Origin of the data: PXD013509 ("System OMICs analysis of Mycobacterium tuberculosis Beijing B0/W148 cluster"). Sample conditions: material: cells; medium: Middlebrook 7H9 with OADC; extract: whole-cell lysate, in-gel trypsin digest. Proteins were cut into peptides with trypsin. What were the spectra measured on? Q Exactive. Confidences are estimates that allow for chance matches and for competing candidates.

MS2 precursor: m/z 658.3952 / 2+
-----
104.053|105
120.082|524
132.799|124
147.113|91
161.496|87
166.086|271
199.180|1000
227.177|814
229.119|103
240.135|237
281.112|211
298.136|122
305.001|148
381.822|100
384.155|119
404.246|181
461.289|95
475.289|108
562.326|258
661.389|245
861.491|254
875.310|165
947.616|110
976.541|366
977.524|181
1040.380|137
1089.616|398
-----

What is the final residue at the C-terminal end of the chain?
K, lysine.

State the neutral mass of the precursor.
1314.776 Da, i.e. (m/z − 1.00728) × 2.

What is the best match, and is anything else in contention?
{"ILIDSLVSAGTVK": "99%"}

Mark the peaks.
- a2, 199.180
- b2, 227.177
- y11, 1089.616
- y10, 976.541
- y6, 562.326
- y9, 861.491
- y7, 661.389
- y4, 404.246
- y5, 475.289
- internal ID, 229.119
- y1, 147.113

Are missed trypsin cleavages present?
Count: 0.

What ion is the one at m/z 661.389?
m/z 661.389 corresponds to y7, i.e. the last 7 residues (VSAGTVK), charge 1+.

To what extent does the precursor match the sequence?
Theoretical m/z = 658.3952, thus error = 0.0 ppm.